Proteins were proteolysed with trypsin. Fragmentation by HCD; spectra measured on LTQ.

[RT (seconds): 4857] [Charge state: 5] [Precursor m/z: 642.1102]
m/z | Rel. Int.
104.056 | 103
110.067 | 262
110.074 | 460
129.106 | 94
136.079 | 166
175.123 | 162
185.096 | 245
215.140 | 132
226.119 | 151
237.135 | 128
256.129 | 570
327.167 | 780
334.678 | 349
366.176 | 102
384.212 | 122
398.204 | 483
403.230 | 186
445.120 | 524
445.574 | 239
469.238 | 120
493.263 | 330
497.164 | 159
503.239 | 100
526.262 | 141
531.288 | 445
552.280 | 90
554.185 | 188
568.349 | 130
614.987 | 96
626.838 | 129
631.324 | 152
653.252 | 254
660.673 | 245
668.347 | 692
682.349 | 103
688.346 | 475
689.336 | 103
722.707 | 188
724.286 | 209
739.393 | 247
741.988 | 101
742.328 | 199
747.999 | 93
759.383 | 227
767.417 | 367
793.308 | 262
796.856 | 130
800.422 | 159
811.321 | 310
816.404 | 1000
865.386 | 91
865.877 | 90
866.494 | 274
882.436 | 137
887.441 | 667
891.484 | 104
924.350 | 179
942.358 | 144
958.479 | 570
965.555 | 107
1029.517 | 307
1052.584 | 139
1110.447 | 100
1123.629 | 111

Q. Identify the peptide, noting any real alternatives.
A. DDEHGVASMVSVHVEHPQEASVVVHQVER (0.99)

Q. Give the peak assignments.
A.
m/z 403.23: y3
m/z 531.29: y4
m/z 668.35: y5
m/z 334.68: y5++
m/z 767.42: y6
m/z 384.21: y6++
m/z 965.56: y8
m/z 1052.58: y9
m/z 1123.63: y10
m/z 626.84: y11++
m/z 739.39: y13++
m/z 493.26: y13+++
m/z 614.99: y16+++
m/z 660.67: y17+++
m/z 722.71: y19+++
m/z 497.16: b4
m/z 554.19: b5
m/z 653.25: b6
m/z 724.29: b7
m/z 811.32: b8
m/z 942.36: b9
m/z 796.86: b15++
m/z 865.39: b16++
m/z 748.00: b21+++
m/z 682.35: y12-NH3++
m/z 793.31: b8-H2O
m/z 924.35: b9-H2O
m/z 1110.45: b11-H2O
m/z 366.18: int(HVE)
m/z 503.24: int(HVEH)

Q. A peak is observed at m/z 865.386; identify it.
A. m/z 865.386 is due to b16++, that is, the first 16 residues (DDEHGVASMVSVHVEH), charge 2+.

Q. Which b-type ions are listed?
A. b4, b5, b6, b7, b8, b9, b15, b16 and b21.

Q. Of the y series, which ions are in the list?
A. y3, y4, y5, y6, y8, y9, y10, y11, y13, y16, y17 and y19.